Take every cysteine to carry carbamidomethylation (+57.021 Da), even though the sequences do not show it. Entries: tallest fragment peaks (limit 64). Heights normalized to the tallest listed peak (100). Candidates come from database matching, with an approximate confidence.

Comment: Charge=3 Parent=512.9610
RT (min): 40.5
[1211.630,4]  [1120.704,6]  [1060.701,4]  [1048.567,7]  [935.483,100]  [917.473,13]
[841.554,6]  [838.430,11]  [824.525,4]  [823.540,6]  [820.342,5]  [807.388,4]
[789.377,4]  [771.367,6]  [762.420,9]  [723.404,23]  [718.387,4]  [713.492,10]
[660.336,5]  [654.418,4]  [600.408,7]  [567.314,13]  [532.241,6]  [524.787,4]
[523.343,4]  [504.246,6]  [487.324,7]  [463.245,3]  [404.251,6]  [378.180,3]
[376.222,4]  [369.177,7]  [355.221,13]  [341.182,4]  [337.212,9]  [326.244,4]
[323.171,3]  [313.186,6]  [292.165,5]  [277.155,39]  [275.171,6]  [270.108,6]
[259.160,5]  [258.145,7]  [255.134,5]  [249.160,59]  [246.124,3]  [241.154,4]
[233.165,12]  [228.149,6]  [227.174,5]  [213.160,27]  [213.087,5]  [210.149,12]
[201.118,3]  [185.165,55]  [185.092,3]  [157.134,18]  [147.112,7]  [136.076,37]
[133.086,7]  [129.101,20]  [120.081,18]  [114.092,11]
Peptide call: IVIYIPDGVYKEK, 0.99
Mass error: +0.8 ppm
Matched intensity: 65%
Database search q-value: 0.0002
Neutral mass: 1535.861 Da
Stretches of unproven order: I1-V2, G8-V9, K11-E12
Fragment ions: 129.101 -> y1-H2O, 136.076 -> imm. Y, 147.112 -> y1, 185.092 -> int PD-CO, 185.165 -> a2, 213.087 -> int PD, 213.160 -> b2, 249.160 -> int IY-CO, 258.145 -> y2-H2O, 270.108 -> int PDG, 277.155 -> int IY, 292.165 -> int YK, 326.244 -> b3, 369.177 -> int PDGV, 376.222 -> int VIY, 404.251 -> y3, 524.787 -> y9(2+), 532.241 -> int PDGVY, 567.314 -> y4, 660.336 -> int PDGVYK, 723.404 -> y6, 838.430 -> y7, 917.473 -> y8-H2O, 935.483 -> y8, 1048.567 -> y9, 1211.630 -> y10

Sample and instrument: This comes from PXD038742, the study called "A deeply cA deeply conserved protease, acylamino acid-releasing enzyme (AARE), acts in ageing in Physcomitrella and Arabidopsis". The study examines the role of acylamino acid-releasing enzymes (AARE), proteases acting on oxidized proteins, in plant ageing in the moss Physcomitrella and in Arabidopsis. Proteomics here covers immunoprecipitations of Citrine-tagged PpAARE isoforms from Physcomitrella protonema to identify the tagged protein and its interaction partners, including other AARE isoforms. Recorded for this sample: organism: Physcomitrella patens. Digest: trypsin. Data were collected on Q Exactive.